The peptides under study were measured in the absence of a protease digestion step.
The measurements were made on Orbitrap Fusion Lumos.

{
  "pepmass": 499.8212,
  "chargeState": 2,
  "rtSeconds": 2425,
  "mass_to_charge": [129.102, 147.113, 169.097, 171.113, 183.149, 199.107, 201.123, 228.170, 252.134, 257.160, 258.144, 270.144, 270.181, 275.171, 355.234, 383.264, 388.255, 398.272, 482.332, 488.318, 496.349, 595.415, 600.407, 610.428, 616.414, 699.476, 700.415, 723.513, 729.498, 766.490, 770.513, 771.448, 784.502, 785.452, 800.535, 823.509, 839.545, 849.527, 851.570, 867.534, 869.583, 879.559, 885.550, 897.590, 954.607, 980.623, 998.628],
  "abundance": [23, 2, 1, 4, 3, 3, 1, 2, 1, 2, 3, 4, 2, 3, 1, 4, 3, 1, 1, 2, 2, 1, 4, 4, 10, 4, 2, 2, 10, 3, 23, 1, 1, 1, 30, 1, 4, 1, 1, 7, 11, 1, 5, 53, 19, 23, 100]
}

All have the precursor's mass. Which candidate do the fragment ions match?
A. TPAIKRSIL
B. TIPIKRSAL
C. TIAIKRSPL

Candidate A: TPAIKRSIL.

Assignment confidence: 99%
Interpreted peaks: 488.32 -> y(4) | 616.41 -> y(5) | 729.50 -> y(6) | 800.54 -> y(7) | 897.59 -> y(8) | 199.11 -> b(2) | 270.14 -> b(3) | 867.53 -> b(8) | 252.13 -> b(3)-H2O | 849.53 -> b(8)-H2O | 171.11 -> a(2) | 839.55 -> a(8) | 998.63 -> parent